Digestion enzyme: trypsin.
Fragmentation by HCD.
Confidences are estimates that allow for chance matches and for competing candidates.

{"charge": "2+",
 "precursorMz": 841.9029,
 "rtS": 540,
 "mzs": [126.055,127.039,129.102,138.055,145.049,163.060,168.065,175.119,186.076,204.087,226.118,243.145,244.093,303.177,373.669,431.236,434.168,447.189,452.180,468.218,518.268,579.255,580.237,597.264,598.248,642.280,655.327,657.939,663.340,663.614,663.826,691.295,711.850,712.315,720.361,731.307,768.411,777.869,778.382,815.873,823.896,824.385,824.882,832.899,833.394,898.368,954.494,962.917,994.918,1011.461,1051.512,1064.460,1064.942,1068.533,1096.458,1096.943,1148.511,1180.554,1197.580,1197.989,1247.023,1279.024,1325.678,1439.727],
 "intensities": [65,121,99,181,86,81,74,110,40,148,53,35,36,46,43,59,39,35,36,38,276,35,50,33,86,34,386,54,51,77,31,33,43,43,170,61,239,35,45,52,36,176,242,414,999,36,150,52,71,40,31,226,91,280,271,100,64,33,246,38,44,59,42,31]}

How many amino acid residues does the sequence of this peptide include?
A total of 13 residues.

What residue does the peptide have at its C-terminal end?
It is arginine (R).

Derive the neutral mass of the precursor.
Neutral mass: 1681.791 Da; formula: (m/z − 1.00728) × 2.

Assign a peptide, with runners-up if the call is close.
QDNKENWLHSQQR
Reliability: 99%
Also possible: none close

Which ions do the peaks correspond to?
y_1 (175.119) | y_2 (303.177) | y_3 (431.236) | y_4 (518.268) | y_5 (655.327) | y_6 (768.411) | y_7 (954.494) | y_8 (1068.533) | y_9 (1197.580) | y_10 (1325.678) | y_10^2 (663.340) | y_11 (1439.727) | y_11^2 (720.361) | y_12^2 (777.869) | b_2 (244.093) | y_8-17 (1051.512) | y_9-17 (1180.554) | y_11-17^2 (711.850) | b_4-18 (468.218) | b_5-18 (597.264) | b_5-17 (598.248) | b_7-17 (898.368) | b_8-17 (1011.461) | b_9-17 (1148.511) | prec-18^2 (832.899) | prec-17^2 (833.394) | int(NK) (243.145)

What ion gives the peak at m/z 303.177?
The peak at m/z 303.177 comes from y_2, that is, the last 2 residues (QR), charge 1+.

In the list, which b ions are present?
b2.

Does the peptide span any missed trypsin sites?
The peptide has 1, after K4.